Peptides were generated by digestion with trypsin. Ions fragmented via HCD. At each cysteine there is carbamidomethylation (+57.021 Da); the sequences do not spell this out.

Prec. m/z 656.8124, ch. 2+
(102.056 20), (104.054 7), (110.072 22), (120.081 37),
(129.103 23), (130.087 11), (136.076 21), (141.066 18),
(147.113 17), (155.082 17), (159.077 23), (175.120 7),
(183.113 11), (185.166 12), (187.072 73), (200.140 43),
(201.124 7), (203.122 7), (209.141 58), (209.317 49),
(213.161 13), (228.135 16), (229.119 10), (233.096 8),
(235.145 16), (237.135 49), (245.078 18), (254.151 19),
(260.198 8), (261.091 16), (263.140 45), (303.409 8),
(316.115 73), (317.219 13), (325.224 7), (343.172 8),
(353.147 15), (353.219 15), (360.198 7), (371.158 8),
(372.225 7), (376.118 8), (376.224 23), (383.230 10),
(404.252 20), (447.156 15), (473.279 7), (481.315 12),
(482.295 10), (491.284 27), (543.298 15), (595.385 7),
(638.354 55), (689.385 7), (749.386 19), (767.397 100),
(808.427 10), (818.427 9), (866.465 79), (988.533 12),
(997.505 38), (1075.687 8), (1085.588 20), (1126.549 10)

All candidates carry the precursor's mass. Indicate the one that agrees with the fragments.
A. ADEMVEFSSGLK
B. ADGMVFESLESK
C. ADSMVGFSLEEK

A.

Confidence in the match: high, 99%
Peak identities: imm(E) at 102.056 | imm(M) at 104.054 | imm(F) at 120.081 | y1-H2O at 129.103 | y1-NH3 at 130.087 | y1 at 147.113 | a2 at 159.077 | b2 at 187.072 | internal VE-CO at 201.124 | internal VE at 229.119 | internal EM-CO at 233.096 | internal DE at 245.078 | y2 at 260.198 | internal EM at 261.091 | b3 at 316.115 | y3 at 317.219 | internal DEM at 376.118 | y4 at 404.252 | b4 at 447.156 | y5 at 491.284 | y6 at 638.354 | y7-H2O at 749.386 | y7 at 767.397 | y8 at 866.465 | y9 at 997.505 | y10 at 1126.549